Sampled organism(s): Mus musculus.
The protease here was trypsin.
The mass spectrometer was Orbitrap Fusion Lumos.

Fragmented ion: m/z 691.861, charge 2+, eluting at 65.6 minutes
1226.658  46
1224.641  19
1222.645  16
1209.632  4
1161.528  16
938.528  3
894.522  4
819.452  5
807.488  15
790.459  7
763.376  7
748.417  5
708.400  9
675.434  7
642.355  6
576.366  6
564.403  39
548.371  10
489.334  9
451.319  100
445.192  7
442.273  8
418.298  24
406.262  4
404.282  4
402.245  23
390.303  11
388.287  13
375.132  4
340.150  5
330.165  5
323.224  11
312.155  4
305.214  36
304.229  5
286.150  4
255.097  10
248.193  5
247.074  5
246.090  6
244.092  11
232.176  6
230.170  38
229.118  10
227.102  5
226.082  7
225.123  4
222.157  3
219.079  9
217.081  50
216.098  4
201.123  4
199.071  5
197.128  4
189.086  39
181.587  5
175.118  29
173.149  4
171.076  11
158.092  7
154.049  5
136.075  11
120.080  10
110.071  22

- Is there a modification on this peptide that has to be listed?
  Yes, as follows: a TMTpro tag on K9.

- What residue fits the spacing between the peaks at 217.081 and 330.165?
  The gap is 113.084, which matches leucine or isoleucine (L/I), residue mass 113.084.

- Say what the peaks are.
  189.09 is a2 | 199.07 is b2-H2O | 217.08 is b2 | 305.21 is tag ion | 312.16 is b3-H2O | 330.17 is b3 | 375.13 is int(MNE) | 445.19 is b4 | 451.32 is y1 | 564.40 is y2 | 675.43 is y3-H2O | 790.46 is y4-NH3 | 807.49 is y4 | 938.53 is y5

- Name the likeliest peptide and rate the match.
  SEIDMNEIK[TMTpro], high